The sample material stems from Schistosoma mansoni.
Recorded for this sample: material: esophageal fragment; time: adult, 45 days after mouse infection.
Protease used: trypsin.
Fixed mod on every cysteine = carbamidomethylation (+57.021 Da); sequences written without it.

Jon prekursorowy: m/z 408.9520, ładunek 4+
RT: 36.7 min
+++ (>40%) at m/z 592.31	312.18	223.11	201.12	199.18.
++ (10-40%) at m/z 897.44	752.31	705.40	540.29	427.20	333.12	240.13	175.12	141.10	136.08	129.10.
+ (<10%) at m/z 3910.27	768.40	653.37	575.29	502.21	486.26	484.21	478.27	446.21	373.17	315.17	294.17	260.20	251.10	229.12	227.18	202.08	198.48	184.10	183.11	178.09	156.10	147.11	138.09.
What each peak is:
- 175.12: y1
- 312.18: y2
- 427.20: y3
- 540.29: y4
- 653.37: y5
- 768.40: y6
- 897.44: y7
- 229.12: b2
- 294.17: y2-H2O
- 201.12: a2
- 199.18: int. II-CO
- 223.11: int. SY-CO
- 227.18: int. II
- 251.10: int. SY
- 373.17: int. KED
- 486.26: int. KEDI
- 502.21: int. EKED
- 136.08: imm. Y
Sequences that fit:
1. DLSYEKEDIIDHR: 0.99
Mods: none | Bond coverage: 8 of 12 | Species: Schistosoma mansoni | Measured neutral mass: 1631.779 Da